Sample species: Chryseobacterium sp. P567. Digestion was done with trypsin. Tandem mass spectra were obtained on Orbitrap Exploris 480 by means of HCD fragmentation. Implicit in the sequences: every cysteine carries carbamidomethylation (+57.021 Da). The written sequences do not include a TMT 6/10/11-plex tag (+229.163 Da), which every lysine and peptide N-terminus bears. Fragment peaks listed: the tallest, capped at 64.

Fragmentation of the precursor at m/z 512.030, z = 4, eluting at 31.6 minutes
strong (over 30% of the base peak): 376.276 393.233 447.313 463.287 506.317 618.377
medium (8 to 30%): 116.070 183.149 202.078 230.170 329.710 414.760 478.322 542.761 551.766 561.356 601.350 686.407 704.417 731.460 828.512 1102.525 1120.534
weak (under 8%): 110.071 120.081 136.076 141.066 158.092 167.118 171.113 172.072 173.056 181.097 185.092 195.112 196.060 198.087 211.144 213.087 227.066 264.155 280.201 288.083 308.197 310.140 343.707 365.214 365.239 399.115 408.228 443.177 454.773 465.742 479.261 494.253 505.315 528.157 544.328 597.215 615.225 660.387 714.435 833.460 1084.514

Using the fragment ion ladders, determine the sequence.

In neutral form, the 4+ precursor at m/z 512.030 has a mass of 2044.091 Da.

y ions: C-terminus first, starting mass water plus a proton (19.018):
y1 376.276: +357.258 = K(+229.16)
y2 447.313: +71.037 = A
y3 561.356: +114.043 = N
y4 618.377: +57.021 = G
y5 731.460: +113.083 = L/I
y6 828.512: +97.052 = P
What is left from the last y ion to MH+: 1216.59 = a gap that this step does not resolve

b series read N-terminus first; origin at a proton (1.007):
b1 393.233: +392.226 = Y with the terminal +229.16
b2 506.317: +113.084 = L/I
b4 704.417: +198.100 = a gap that could be P + T
b5 833.460: +129.043 = E
b 1120.534: +287.074 = a gap that this step does not resolve

Joining the ladders at b 1120.534 and y 828.512: 97.06 = P

So far the sequence reads YL{198.100}E{287.074}PPLGNAK, with masses in place of the unread parts. L is written for L/I.

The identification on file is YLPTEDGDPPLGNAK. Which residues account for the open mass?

198.100 = PT (calculated 198.100)
287.074 = DGD (calculated 287.075)
Total: 2044.088 Da calculated, 2044.091 Da from the precursor.

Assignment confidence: 0.99
Assigned peaks:
376.276  y1
447.313  y2
561.356  y3
618.377  y4
731.460  y5
828.512  y6
414.760  y6++
463.287  y7++
393.233  b1
506.317  b2
704.417  b4
833.460  b5
1120.534  b8
544.328  y3-NH3
601.350  y4-NH3
714.435  y5-NH3
454.773  y7-NH3++
686.407  b4-H2O
1102.525  b8-H2O
365.239  a1
478.322  a2
167.118  PP-CO internal
171.113  LG internal
172.072  GN internal
173.056  DG internal
183.149  LP-CO internal
185.092  DP-CO internal
195.112  PP internal
211.144  LP internal
213.087  DP internal
288.083  DGD internal
308.197  PPL internal
310.140  DPP internal
443.177  PTED internal
479.261  PPLGN internal
615.225  PTEDGD internal
136.076  imm(Y)
230.170  tag ion